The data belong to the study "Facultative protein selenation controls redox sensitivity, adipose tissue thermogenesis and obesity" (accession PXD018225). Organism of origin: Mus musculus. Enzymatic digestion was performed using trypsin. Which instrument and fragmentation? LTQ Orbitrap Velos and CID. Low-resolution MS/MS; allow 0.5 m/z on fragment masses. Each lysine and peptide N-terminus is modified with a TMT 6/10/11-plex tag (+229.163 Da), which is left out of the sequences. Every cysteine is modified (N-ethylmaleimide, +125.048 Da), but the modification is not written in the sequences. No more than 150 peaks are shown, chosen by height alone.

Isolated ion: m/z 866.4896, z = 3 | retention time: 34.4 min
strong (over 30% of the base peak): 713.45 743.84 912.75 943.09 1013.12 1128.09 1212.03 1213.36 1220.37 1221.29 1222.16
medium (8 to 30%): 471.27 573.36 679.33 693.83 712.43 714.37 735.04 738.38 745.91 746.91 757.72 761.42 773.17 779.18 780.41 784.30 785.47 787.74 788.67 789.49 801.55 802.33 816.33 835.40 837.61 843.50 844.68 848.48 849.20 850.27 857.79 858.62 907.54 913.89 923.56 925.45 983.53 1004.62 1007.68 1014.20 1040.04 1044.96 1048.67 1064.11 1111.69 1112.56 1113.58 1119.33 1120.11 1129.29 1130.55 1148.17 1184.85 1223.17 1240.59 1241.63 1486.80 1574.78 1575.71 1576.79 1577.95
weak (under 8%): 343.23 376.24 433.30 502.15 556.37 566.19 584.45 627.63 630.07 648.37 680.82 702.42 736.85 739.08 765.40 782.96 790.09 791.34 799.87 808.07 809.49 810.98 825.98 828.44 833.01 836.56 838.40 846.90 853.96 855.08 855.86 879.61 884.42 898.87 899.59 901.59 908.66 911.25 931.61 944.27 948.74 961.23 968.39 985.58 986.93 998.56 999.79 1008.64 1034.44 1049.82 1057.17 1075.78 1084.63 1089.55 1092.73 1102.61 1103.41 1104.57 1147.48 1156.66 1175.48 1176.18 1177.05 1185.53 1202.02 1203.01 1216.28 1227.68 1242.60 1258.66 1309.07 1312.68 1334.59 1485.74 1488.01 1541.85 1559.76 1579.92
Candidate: LQLEAQAQEVQKAEAQAQR - 0.99
Modifications: only the fixed ones
Precursor error: +5.0 ppm
Explained intensity: 35%
Backbone bonds with an ion: 16 of 18
Species: Mus musculus
Observed mass: 2596.447 Da
Assignments: b1 at 343.23, b2 at 471.27, y4 at 502.15, y5 at 573.36, b3 at 584.45, y9^2+ at 630.07, y10^2+ at 679.33, y6 at 702.42, b4 at 713.45, b4 iso1 at 714.37, y11^2+ at 743.84, b5 at 784.30, b5 iso1 at 785.47, y12^2+ at 808.07, y13^2+ at 843.50, y14^2+ at 907.54, b6 or b12^2+ at 912.75, y15^2+ at 943.09, b13^2+ at 948.74, b7 at 983.53, y16^2+ at 1007.68, b14^2+ at 1013.12, b15^2+ at 1048.67, y17^2+ at 1064.11, b8 at 1111.69, b16^2+ or y8-18 at 1112.56, y18^2+ at 1128.09, y8 at 1130.55, b17^2+ at 1148.17, b18^2+ at 1212.03, b9 at 1240.59, b9 iso1 at 1241.63, y9 at 1258.66, y11 at 1486.80